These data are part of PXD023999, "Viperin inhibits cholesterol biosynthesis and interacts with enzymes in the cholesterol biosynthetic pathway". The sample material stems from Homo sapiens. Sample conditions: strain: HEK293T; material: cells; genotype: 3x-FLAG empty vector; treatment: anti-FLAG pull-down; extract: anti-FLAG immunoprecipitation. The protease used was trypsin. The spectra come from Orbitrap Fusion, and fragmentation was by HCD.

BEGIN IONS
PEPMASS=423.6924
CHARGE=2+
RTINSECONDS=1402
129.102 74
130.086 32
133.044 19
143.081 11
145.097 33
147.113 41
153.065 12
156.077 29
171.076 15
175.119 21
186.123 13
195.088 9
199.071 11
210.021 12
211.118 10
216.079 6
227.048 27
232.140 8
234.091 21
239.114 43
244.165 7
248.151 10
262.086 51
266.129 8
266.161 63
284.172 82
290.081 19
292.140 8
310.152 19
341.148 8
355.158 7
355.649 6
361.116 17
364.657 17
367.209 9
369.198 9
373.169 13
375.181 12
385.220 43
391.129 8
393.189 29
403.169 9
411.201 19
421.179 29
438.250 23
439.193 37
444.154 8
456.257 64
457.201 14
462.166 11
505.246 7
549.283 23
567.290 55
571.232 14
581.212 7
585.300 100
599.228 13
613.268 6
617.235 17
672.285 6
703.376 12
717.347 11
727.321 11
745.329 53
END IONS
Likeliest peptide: M[+15.9949]NEAHTK
Chance of being right: 0.65
Other candidates: M[+15.9949]ENAHTK (confidence 0.10)
The peaks leave doubt about the order of one residue pair.
Measured neutral mass: 845.370 Da
Ion assignments, assuming the first: 129.102 -> y1-H2O+; 130.086 -> y1-NH3+; 147.113 -> y1+; 234.091 -> a2+; 262.086 -> b2+; 292.140 -> internal AHT-H2O; 310.152 -> internal AHT; 367.209 -> y3-H2O+; 385.220 -> y3+; 391.129 -> b3+; 438.250 -> y4-H2O+; 439.193 -> internal EAHT; 444.154 -> b4-H2O+; 456.257 -> y4+; 462.166 -> b4+; 567.290 -> y5-H2O+; 571.232 -> a5+; 581.212 -> b5-H2O+; 585.300 -> y5+; 599.228 -> b5+